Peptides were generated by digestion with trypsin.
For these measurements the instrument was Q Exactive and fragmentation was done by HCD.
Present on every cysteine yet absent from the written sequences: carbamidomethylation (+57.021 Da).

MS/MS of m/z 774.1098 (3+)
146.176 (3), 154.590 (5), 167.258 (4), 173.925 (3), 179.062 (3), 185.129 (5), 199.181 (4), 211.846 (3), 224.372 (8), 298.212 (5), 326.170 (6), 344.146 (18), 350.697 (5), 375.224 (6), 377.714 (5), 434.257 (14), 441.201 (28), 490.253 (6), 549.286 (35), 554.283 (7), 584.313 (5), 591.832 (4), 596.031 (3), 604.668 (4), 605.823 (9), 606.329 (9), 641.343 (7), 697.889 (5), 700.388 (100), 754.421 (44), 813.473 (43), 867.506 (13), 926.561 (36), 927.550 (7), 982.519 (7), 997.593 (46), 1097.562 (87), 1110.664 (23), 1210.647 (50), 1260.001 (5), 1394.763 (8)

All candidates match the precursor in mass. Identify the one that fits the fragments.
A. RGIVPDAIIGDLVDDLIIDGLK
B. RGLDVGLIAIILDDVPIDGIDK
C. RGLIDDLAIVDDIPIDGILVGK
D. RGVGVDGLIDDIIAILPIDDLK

D: RGVGVDGLIDDIIAILPIDDLK. Matching the b and y ions to the spectrum gives 0 for A, 1 for B, 0 for C and 21 for D.

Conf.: almost certain
Fragment assignments: internal-IA = 185.129 | internal-IIA = 298.212 | internal-PID = 326.170 | internal-IDD = 344.146 | y6^2 = 350.697 | y3 = 375.224 | b8^2 = 377.714 | b9^2 = 434.257 | internal-PIDD = 441.201 | y4 = 490.253 | b11^2 = 549.286 | internal-PIDDL = 554.283 | b6 = 584.313 | b12^2 = 605.823 | b12^2 M+1 = 606.329 | b7 = 641.343 | b14^2 = 697.889 | y6 = 700.388 | b8 = 754.421 | y7 = 813.473 | b9 = 867.506 | y8 = 926.561 | b10 = 982.519 | y9 = 997.593 | b11 = 1097.562 | y10 = 1110.664 | b12 = 1210.647 | b14 = 1394.763